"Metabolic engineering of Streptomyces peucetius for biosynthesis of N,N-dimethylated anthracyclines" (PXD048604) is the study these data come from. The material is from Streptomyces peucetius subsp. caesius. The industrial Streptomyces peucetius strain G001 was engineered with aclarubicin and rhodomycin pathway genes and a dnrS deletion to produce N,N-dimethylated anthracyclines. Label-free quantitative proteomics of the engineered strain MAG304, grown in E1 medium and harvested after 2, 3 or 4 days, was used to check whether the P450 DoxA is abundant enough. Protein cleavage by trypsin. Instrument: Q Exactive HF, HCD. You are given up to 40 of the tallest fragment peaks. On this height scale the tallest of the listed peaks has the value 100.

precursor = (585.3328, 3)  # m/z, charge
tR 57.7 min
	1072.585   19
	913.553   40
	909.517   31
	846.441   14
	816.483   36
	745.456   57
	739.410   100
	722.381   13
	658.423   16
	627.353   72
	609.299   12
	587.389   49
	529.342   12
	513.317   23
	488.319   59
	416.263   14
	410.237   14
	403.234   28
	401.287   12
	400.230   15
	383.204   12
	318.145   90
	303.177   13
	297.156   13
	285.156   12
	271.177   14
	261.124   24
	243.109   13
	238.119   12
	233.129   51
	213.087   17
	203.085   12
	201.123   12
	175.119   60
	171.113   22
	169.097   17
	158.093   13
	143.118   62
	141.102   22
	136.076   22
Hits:
* IGNAVGLDTPASAVSLLR [high, 99%]
Modifications: none | Chemical formula: C76H132N22O25 | Cleavages seen: 9 of 17 | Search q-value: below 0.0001 | Species: Streptomyces peucetius | Measured neutral mass: 1752.977 Da
Interpreted peaks: 141.102 int PA-CO, 143.118 a2, 158.093 y1-NH3, 169.097 int PA, 171.113 b2, 175.119 y1, 201.123 int SL, 243.109 int GNA, 271.177 y2-NH3, 285.156 b3, 401.287 y3, 488.319 y4, 587.389 y5, 658.423 y6, 722.381 b8-H2O, 745.456 y7, 913.553 y9